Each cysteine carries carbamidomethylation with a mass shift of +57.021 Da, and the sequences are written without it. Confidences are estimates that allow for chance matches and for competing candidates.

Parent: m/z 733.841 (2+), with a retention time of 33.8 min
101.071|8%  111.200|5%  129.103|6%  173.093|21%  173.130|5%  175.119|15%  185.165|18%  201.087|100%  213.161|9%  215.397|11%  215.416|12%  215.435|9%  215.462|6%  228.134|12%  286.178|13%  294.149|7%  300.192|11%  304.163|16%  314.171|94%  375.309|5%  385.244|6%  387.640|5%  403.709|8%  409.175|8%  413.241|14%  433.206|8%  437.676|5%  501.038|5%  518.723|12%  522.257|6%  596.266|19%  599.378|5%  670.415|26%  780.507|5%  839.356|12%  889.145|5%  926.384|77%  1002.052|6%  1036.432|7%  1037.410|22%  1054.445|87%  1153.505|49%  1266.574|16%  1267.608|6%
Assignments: {"Imm-Q": 101.071, "a2": 173.093, "y1": 175.119, "int(IV-CO)": 185.165, "b2": 201.087, "int(IV)": 213.161, "int(VQ)": 228.134, "a3": 286.178, "y2": 304.163, "b3": 314.171, "a4": 385.244, "b4": 413.241, "y3": 433.206, "y8-H2O++": 518.723, "y4": 596.266, "y6": 839.356, "y7": 926.384, "y8-H2O": 1036.432, "y8-NH3": 1037.410, "y8": 1054.445, "y9": 1153.505}
Best match: AEIVQSNEYEER
Confidence: 99%
Modified residues: none
Chemical formula: C61H95N17O25
Bonds covered: 9 of 11
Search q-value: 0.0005
Protein match: Synaptonemal complex protein ZIP1 (ZIP1, P31111)
Protein's organism: Saccharomyces cerevisiae
Observed mass: 1465.667 Da

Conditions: Material from Saccharomyces cerevisiae was analysed. Recorded for this sample: strain: VBD2070; material: meiotic cells; genotype: ndt80 deletion, Exo1-TAP, inducible CDC5; treatment: CDC5 induction; time: 8 h 15 min in meiosis (1 h 15 min after CDC5 induction); medium: sporulation medium; extract: Exo1-TAP pull-down, excised gel band. The proteins were cleaved with trypsin. For these measurements the instrument was Q Exactive HF-X and fragmentation was done by HCD.